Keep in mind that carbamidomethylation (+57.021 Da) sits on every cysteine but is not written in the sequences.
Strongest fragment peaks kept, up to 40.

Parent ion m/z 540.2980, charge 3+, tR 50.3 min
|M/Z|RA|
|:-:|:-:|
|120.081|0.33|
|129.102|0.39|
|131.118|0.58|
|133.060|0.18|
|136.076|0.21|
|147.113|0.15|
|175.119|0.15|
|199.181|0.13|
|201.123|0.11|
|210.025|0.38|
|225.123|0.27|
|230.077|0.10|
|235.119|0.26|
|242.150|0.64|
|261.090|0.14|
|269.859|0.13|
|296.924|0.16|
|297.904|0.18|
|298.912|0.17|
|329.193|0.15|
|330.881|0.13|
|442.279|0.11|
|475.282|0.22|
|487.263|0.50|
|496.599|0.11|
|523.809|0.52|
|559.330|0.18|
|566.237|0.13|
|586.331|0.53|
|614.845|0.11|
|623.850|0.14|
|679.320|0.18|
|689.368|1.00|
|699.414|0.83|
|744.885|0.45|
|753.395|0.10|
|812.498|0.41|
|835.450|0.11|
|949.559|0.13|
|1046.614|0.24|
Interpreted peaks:
175.119,y_1
225.123,b_2-17
235.119,int. PH
242.150,b_2
261.090,int. ME
329.193,y_3
475.282,y_9(2+)
487.263,y_5
523.809,y_10(2+)
559.330,y_11(2+)
586.331,y_6
614.845,y_12-18(2+)
623.850,y_12(2+)
689.368,y_13(2+)
699.414,y_7
744.885,y_14-17(2+)
753.395,y_14(2+)
812.498,y_8
949.559,y_9
1046.614,y_10
Assignment: LQMEAPHIIVGTPGR
Assignment confidence: firm, 99%
Mods: none; Molecular formula: C71H119N21O20S; Calculated monoisotopic mass: 1617.8661 Da; Error: +3.7 ppm; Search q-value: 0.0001; Species: Homo sapiens

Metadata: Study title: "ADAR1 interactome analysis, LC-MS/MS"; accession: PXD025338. The sample was sourced from Homo sapiens. Experimental condition: strain: HEK-293T; material: cells. The protease here was trypsin. The mass spectrometer used was Q Exactive, with HCD as the fragmentation method.